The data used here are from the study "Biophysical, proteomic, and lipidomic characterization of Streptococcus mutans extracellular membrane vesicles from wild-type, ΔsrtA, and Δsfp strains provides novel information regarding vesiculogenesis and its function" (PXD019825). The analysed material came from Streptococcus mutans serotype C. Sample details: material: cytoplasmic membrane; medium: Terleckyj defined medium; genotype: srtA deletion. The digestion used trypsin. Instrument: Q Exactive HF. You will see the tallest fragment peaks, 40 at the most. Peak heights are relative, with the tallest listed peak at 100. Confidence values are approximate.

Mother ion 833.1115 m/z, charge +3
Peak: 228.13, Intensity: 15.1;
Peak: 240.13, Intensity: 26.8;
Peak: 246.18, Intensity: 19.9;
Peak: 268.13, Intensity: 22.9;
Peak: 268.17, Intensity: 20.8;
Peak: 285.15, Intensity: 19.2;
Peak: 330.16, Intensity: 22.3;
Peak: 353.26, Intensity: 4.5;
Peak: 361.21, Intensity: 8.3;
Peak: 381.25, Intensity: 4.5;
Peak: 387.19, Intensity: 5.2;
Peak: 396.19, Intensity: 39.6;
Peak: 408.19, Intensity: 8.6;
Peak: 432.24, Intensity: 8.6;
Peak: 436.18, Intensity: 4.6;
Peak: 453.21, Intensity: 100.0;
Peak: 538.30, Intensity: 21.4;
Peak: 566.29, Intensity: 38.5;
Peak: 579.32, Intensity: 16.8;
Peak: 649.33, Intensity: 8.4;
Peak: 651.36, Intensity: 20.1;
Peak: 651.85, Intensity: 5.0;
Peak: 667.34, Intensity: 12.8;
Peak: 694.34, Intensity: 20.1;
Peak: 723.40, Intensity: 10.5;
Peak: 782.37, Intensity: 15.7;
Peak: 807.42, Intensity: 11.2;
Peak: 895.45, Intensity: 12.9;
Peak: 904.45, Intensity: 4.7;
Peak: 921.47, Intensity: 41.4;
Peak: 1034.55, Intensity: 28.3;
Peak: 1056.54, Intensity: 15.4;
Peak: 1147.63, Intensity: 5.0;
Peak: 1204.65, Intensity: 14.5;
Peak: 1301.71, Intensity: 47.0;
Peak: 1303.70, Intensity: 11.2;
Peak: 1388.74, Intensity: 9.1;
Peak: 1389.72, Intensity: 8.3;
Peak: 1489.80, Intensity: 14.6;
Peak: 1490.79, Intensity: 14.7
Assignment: [Gln->pyro-Glu]-QGVQGITDLITSPGLINLDFADVK, high
Mods: cyclisation to pyroglutamate on the N-terminus
Formula: C112H181N27O37
Calculated monoisotopic mass: 2496.3112 Da
Precursor mass error: +0.6 ppm
Share of listed intensity explained: 87%
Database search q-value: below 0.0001
Annotated peaks: 228.13 int(VQ), 240.13 a3+, 246.18 y2+, 268.13 b3+, 268.17 int(PGL), 285.15 int(GVQ), 330.16 int(ITD), 361.21 y3+, 381.25 int(PGLI), 387.19 int(GITD), 396.19 b4+, 432.24 y4+, 436.18 b5-NH3+, 453.21 b5+, 538.30 a6+, 566.29 b6+, 579.32 y5+, 649.33 b7-H2O+, 651.36 y12++, 667.34 b7+, 694.34 y6+, 782.37 b8+, 807.42 y7+, 895.45 b9+, 904.45 y8-NH3+, 921.47 y8+, 1034.55 y9+, 1147.63 y10+, 1204.65 y11+, 1301.71 y12+, 1388.74 y13+